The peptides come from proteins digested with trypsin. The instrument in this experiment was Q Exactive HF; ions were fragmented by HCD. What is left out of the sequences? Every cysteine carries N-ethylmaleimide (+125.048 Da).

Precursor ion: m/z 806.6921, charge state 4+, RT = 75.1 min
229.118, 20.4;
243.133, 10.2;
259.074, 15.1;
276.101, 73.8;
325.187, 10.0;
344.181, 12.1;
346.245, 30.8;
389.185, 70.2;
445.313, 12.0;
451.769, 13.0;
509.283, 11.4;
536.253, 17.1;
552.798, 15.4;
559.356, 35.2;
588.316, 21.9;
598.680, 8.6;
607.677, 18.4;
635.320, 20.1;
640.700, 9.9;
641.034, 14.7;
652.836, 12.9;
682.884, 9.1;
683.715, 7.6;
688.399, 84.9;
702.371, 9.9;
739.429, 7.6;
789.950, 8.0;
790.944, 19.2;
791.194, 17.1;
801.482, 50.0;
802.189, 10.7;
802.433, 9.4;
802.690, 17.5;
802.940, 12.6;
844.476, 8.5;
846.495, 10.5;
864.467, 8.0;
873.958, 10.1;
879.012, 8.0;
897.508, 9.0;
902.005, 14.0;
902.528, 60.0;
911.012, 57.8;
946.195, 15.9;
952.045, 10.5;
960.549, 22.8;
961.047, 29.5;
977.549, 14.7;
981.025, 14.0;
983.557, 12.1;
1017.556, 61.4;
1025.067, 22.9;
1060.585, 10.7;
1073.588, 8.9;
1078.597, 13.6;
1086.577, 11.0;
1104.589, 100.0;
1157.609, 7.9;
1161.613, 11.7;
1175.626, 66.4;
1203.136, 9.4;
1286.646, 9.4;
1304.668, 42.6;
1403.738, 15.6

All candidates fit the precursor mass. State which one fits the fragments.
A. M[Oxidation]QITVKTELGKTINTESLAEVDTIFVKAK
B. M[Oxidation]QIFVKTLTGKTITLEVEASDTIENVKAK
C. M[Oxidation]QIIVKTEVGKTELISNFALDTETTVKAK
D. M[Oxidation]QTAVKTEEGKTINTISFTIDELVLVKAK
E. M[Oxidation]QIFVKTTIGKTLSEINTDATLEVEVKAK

B fits best.

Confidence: 99%
Fragment annotation:
346.245: y3
445.313: y4
559.356: y5
688.399: y6
801.482: y7
902.528: y8
451.769: y8++
1017.556: y9
509.283: y9++
1104.589: y10
552.798: y10++
1175.626: y11
588.316: y11++
1304.668: y12
652.836: y12++
1403.738: y13
702.371: y13++
873.958: y16++
981.025: y18++
1073.588: y20++
983.557: y27+++
276.101: b2
389.185: b3
536.253: b4
635.320: b5
864.467: b7
977.549: b8
1078.597: b9
682.884: b12++
739.429: b13++
789.950: b14++
846.495: b15++
911.012: b16++
607.677: b16+++
960.549: b17++
640.700: b17+++
1025.067: b18++
683.715: b18+++
1060.585: b19++
1161.613: b21++
1086.577: y10-H2O
1157.609: y11-H2O
1286.646: y12-H2O
259.074: b2-NH3
325.187: b3-CH4SO
902.005: b16-H2O++
1203.136: b22-H2O++
802.189: precursor-H2O++++
802.433: precursor-NH3++++
229.118: int. EV
243.133: int. LE
344.181: int. TLE
641.034: b17+++ isotope
802.690: precursor-NH3++++ isotope
802.940: precursor-NH3++++ 2nd isotope
961.047: b17++ isotope